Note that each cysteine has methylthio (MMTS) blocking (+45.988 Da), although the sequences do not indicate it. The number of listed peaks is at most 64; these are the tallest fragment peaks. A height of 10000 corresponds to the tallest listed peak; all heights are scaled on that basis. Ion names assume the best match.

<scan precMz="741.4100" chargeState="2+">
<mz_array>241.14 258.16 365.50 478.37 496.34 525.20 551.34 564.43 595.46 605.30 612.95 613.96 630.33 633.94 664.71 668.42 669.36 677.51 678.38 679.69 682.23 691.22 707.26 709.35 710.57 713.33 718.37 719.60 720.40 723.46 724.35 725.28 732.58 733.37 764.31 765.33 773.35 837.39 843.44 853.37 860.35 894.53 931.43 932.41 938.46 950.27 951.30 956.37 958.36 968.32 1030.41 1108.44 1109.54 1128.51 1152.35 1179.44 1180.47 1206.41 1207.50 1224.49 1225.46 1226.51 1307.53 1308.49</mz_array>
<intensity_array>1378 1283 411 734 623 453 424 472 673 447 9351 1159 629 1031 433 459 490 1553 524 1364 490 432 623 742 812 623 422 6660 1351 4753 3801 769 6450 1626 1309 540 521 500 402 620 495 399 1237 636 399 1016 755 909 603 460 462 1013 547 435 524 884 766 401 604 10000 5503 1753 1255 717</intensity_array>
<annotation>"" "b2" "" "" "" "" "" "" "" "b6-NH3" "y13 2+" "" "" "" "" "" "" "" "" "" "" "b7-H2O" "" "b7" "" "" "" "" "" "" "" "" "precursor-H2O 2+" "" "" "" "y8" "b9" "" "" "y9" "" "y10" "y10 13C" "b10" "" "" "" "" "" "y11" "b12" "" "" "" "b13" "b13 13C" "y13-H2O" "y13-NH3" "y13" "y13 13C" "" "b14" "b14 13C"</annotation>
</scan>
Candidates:
- TRPPVASGATGLAQR [almost certain]
Chemical formula: C62H108N22O20
Monoisotopic mass: 1480.8110 Da
Precursor error: -3.8 ppm
Intensity explained: 49%
Backbone bonds with an ion: 10 of 14
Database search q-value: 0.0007
Protein match: Medium-chain specific acyl-CoA dehydrogenase, mitochondrial (BEMITA_LOCUS5576, A0A7S5HG34)
Residues: 283-297
Protein's organism: Bemisia tabaci
Observed mass: 1480.805 Da

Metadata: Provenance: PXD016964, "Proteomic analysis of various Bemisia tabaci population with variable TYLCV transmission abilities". The sample material stems from Bemisia tabaci. Conditions of this sample: material: whole adult insects; medium: cotton seedlings. Digestion enzyme: trypsin. Data acquired on LTQ Orbitrap Velos. The fragment scans are low resolution (about ±0.5 m/z).